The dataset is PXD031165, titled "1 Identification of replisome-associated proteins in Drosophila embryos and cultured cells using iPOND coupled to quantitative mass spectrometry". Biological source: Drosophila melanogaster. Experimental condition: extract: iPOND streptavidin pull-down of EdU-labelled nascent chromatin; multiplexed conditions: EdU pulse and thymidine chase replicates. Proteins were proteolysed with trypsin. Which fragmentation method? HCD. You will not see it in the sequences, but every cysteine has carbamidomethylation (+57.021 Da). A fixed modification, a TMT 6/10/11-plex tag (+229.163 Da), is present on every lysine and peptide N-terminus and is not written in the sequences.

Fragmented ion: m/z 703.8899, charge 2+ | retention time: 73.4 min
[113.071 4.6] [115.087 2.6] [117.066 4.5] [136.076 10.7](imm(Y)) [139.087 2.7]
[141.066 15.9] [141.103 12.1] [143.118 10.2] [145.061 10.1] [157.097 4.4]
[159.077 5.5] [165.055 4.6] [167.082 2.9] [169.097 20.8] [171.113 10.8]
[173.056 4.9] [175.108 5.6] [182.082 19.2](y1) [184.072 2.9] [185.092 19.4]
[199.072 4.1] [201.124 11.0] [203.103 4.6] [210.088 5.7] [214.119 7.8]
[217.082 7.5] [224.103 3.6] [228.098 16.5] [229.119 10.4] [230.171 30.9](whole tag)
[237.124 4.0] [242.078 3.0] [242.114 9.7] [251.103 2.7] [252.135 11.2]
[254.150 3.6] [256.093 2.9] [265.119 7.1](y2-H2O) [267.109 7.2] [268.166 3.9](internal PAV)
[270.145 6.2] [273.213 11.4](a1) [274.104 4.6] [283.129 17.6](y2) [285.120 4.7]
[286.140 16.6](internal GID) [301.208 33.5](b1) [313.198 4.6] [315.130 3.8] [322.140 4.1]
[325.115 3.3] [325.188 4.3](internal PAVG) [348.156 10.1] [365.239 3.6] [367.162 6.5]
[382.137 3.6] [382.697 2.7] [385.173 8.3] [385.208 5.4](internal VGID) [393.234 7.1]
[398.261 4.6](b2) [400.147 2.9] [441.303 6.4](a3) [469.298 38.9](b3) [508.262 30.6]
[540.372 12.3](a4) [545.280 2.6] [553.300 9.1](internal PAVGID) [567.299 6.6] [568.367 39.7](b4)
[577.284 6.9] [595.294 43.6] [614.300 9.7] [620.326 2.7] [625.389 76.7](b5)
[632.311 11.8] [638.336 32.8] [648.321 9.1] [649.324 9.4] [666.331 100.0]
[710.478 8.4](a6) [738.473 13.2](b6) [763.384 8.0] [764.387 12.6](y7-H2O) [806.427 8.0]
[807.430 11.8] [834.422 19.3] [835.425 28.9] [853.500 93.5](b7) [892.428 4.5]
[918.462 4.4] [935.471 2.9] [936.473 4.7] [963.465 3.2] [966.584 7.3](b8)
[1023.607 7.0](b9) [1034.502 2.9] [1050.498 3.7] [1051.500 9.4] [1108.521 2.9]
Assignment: APAVGIDLGTTY (secure)
Modifications: only the fixed ones
Molecular formula: C61[13C]4H104N13[15N]O20
Intensity explained: 41%
Bonds covered: 11 of 11
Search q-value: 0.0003
Measured neutral mass: 1405.765 Da